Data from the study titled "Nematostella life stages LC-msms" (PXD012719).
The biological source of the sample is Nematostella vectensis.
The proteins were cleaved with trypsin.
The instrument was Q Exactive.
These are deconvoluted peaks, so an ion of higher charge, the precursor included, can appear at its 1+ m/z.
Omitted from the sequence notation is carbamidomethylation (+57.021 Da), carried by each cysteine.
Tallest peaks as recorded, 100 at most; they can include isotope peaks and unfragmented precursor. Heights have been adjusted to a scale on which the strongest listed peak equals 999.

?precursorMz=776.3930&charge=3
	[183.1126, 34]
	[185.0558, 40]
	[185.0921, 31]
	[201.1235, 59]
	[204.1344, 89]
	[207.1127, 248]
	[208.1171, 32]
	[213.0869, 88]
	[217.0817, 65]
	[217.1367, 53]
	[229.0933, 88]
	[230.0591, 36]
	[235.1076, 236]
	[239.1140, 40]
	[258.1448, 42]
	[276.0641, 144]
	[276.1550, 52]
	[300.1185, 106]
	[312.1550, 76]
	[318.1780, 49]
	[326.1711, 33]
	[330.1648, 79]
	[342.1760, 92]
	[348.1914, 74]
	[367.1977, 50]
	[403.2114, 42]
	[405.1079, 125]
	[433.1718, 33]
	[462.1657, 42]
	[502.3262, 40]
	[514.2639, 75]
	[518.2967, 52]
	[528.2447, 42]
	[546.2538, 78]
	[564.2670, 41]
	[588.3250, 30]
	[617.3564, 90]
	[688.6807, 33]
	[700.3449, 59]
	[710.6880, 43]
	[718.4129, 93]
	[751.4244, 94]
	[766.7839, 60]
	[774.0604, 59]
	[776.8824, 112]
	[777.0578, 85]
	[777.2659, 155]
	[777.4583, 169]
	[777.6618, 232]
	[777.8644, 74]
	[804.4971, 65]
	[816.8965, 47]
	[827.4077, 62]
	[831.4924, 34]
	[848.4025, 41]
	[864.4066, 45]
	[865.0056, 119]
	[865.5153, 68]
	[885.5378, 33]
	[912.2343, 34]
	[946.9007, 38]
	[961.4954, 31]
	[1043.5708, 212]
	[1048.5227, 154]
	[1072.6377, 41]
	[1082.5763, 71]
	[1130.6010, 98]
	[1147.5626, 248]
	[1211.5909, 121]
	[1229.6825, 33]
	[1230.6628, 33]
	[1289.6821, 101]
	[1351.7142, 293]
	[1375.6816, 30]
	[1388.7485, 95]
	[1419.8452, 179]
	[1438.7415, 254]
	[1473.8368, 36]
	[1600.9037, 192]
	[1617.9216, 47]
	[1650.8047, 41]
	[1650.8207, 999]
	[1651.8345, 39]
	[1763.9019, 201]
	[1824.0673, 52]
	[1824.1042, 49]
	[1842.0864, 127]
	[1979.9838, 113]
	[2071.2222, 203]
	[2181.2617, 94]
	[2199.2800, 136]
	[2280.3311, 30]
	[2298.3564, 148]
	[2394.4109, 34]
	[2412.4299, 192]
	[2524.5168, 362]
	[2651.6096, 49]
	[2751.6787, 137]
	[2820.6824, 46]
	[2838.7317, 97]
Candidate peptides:
- SFLSEIPDSPATSSYKDIIEK, probability 0.99
Modified residues: none
Formula: C104H163N23O37
Calculated monoisotopic mass: 2326.1580 Da
Intensity explained: 32%
Organism: Nematostella vectensis
Measured neutral mass: 2326.157 Da
Fragment assignments:
ion	m/z
a2	207.1127
a2 13C	208.1171
b2	235.1076
y2-H2O	258.1448
y2	276.1550
int PDS	300.1185
int LSE-H2O	312.1550
int IPD	326.1711
int LSE	330.1648
b3	348.1914
y4	502.3262
b5-H2O	546.2538
b5	564.2670
y5	617.3564
y9	1082.5763
y12	1351.7142
y13	1438.7415
y15	1650.8207
y15 13C	1651.8345
y16	1763.9019
y18	1979.9838